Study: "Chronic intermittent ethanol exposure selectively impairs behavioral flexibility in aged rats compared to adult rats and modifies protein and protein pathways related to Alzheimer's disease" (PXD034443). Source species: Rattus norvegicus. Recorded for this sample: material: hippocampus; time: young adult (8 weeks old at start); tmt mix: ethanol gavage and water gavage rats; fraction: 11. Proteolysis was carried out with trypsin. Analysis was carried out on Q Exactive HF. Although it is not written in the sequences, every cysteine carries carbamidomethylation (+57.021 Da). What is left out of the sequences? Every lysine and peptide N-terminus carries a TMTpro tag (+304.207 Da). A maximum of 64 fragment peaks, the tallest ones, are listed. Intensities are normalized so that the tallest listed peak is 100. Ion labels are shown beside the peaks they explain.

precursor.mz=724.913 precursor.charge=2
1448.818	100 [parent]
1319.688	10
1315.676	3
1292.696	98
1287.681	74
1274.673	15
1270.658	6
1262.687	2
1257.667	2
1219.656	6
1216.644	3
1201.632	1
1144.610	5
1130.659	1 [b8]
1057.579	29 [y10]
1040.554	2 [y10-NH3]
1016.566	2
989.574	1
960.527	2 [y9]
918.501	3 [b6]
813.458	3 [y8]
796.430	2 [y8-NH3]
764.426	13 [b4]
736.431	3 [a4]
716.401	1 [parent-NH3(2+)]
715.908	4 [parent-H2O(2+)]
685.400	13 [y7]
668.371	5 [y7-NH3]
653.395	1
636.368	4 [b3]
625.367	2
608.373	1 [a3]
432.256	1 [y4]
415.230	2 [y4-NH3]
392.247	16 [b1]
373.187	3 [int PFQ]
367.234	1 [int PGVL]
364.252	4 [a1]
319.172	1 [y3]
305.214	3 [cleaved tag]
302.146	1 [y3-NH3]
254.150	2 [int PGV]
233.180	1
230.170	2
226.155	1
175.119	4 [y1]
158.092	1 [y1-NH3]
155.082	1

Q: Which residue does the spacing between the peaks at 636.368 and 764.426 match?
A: Gap 128.058: glutamine (Q), residue mass 128.059.

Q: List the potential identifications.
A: SPFQPGVLGSR
P(correct): 99%

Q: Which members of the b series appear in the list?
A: b1, b3, b4, b6 and b8.

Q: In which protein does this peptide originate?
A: KIAA1671 homolog (Kiaa1671, A0A0G2JZ88), residues 1724 to 1734.

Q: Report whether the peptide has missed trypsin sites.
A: No site was missed.